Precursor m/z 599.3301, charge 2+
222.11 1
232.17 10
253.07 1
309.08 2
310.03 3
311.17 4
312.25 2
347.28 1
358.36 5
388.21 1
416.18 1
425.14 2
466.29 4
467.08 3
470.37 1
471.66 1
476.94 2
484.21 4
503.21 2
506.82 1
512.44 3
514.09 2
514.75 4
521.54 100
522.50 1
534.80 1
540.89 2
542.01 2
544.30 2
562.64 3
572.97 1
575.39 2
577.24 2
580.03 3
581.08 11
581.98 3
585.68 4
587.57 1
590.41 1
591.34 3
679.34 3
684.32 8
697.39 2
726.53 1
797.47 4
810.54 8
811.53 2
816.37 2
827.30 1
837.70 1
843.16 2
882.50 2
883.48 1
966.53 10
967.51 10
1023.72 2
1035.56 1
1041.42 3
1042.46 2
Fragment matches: [(232.17, "y2 +GR"), (484.21, "y4 +HD"), (684.32, "y6 +VT"), (797.47, "y7 +I"), (1041.42, "y9 +PF"), (521.54, "y9(2+)"), (966.53, "b9"), (466.29, "y4-H2O"), (1042.46, "y9+i")]
Assignment: GVPFIVTHDGR
Reliability: 90%
Mods: none
Monoisotopic mass: 1196.6302 Da
Precursor mass error: +12.9 ppm
Share of listed intensity explained: 54%
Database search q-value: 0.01
Protein match: 40S ribosomal protein S4 (M408DRAFT_330711, A0A0C2XAB6)
Position in protein: 135-145
Observed mass: 1196.646 Da
Residues the ladder does not order: G1-V2, P3-F4, V6-T7, H8-D9, G10-R11

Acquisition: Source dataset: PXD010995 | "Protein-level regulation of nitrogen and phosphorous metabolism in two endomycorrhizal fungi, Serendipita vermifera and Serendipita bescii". The sample was prepared from Serendipita vermifera MAFF 305830. Recorded for this sample: method: 2D LC-MS/MS, LTQ Orbitrap. The protease here was trypsin. The fragment scans are low resolution (about ±0.5 m/z).